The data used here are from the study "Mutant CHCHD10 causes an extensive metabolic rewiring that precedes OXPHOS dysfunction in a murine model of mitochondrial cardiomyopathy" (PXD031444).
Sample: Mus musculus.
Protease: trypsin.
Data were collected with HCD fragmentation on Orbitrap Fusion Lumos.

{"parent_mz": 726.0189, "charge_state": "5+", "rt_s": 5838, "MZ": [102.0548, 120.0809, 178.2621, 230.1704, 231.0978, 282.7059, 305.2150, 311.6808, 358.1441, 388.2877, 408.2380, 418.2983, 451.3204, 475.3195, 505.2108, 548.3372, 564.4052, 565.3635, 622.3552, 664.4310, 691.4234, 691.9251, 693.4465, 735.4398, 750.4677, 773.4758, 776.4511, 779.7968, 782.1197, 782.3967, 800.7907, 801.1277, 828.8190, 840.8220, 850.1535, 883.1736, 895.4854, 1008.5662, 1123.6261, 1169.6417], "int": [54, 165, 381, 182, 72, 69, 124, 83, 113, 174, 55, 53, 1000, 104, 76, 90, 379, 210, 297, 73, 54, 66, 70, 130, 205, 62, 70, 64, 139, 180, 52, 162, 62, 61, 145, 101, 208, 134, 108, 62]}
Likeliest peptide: (tmtpro)-LGM(ox)IVDK(tmtpro)IDADK(tmtpro)DGFVTEGELK(tmtpro) 90%
Calculated monoisotopic mass: 3625.0431 Da
Matched intensity: 52%
Backbone bonds with an ion: 10 of 21
Protein's organism: Mus musculus
Precursor neutral mass: 3625.058 Da
Order not fixed by the main ion series: V5-K7, I8-G14, F15-E18
Annotation: immonium E 102.0548 | immonium F 120.0809 | int TE 231.0978 | y2 2+ 282.7059 | intact tag 305.2150 | b1 418.2983 | y1 451.3204 | b2 475.3195 | int DK(tmtpro) 548.3372 | y2 564.4052 | b3 622.3552 | b7 2+ 691.4234 | b7 2+ isotope 691.9251 | y3 693.4465 | b4 735.4398 | y4 750.4677 | int DK(tmtpro)ID 776.4511 | b14 3+ 800.7907
Likely co-fragmented peptide: (tmtpro)-AFDSGIIPMEFVNK(tmtpro) (3+), giving y2 565.3635 | y3 664.4310 | b5 782.3967 | b6 895.4854 | b7 1008.5662